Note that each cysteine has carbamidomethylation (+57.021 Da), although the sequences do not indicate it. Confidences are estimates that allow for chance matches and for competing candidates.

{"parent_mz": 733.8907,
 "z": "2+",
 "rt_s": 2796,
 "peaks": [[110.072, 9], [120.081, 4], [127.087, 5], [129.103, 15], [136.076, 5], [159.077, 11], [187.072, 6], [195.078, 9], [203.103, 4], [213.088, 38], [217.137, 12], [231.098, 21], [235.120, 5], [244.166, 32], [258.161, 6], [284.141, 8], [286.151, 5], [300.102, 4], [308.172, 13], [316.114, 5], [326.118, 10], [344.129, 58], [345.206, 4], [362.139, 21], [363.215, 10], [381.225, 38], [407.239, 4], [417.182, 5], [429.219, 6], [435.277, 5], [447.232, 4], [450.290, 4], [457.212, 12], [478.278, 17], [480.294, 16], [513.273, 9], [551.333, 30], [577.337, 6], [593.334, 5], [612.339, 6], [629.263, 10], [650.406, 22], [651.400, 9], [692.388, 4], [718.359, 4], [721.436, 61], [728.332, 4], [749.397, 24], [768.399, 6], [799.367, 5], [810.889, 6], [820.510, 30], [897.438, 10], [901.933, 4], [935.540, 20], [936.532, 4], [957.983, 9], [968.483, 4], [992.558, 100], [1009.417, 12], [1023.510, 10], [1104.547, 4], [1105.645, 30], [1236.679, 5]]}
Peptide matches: {"ETMLGDVAVAVHPK": 0.99}
Chemical formula: C64H107N17O20S
Precursor error: +4.7 ppm
Share of listed intensity explained: 70%
Backbone bonds with an ion: 11 of 13
Source protein: Valine--tRNA ligase (VARS1, P26640)
Residues: 539-552
Precursor neutral mass: 1465.767 Da
Residues whose order the peaks leave open: E1-T2, P13-K14
Labelled peaks: 110.072 (imm H) | 129.103 (y1-18) | 203.103 (a2) | 213.088 (b2-18) | 231.098 (b2) | 235.120 (int. HP) | 244.166 (y2) | 308.172 (int. AVH) | 344.129 (b3-18) | 362.139 (b3) | 363.215 (y3-18) | 381.225 (y3) | 407.239 (int. VAVH) | 417.182 (int. MLGD) | 457.212 (b4-18) | 480.294 (y4) | 551.333 (y5) | 629.263 (b6-18) | 650.406 (y6) | 721.436 (y7) | 728.332 (b7-18) | 799.367 (b8-18) | 820.510 (y8) | 935.540 (y9) | 992.558 (y10) | 1105.645 (y11) | 1236.679 (y12)

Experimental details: Source organism: Homo sapiens. The method of fragmentation was HCD.